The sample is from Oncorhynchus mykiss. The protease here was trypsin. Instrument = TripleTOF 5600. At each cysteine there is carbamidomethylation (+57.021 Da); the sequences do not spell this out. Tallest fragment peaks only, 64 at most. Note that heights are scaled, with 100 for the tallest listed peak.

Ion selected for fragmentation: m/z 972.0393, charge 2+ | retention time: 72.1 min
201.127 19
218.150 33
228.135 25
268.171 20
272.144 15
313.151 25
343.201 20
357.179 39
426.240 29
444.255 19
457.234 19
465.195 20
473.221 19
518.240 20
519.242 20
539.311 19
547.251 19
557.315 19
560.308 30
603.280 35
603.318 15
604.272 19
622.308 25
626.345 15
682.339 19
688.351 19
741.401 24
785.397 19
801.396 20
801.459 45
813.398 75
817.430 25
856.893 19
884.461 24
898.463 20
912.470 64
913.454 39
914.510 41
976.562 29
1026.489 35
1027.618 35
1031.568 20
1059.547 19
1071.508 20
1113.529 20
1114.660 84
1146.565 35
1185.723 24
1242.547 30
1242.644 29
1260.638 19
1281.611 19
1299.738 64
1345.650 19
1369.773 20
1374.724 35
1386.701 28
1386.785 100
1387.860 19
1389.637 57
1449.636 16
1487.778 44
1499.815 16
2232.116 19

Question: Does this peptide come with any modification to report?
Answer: None.

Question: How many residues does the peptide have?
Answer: A total of 19 residues.

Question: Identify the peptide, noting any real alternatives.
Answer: ISAATLSNASILLQIDNAK - firm

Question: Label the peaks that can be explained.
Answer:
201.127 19 b2
218.150 33 y2
228.135 25 unassigned
268.171 20 unassigned
272.144 15 unassigned
313.151 25 unassigned
343.201 20 b4
357.179 39 QID internal
426.240 29 b5-H2O
444.255 19 b5
457.234 19 unassigned
465.195 20 unassigned
473.221 19 unassigned
518.240 20 unassigned
519.242 20 unassigned
539.311 19 b6-H2O
547.251 19 unassigned
557.315 19 unassigned
560.308 30 y5
603.280 35 unassigned
603.318 15 unassigned
604.272 19 unassigned
622.308 25 unassigned
626.345 15 b7-H2O
682.339 19 unassigned
688.351 19 y6
741.401 24 unassigned
785.397 19 unassigned
801.396 20 unassigned
801.459 45 y7
813.398 75 unassigned
817.430 25 unassigned
856.893 19 unassigned
884.461 24 unassigned
898.463 20 b10-H2O
912.470 64 unassigned
913.454 39 unassigned
914.510 41 unassigned
976.562 29 unassigned
1026.489 35 unassigned
1027.618 35 y9
1031.568 20 unassigned
1059.547 19 unassigned
1071.508 20 unassigned
1113.529 20 unassigned
1114.660 84 y10
1146.565 35 unassigned
1185.723 24 unassigned
1242.547 30 unassigned
1242.644 29 unassigned
1260.638 19 unassigned
1281.611 19 unassigned
1299.738 64 y12
1345.650 19 unassigned
1369.773 20 unassigned
1374.724 35 unassigned
1386.701 28 unassigned
1386.785 100 y13
1387.860 19 unassigned
1389.637 57 unassigned
1449.636 16 unassigned
1487.778 44 unassigned
1499.815 16 y14
2232.116 19 unassigned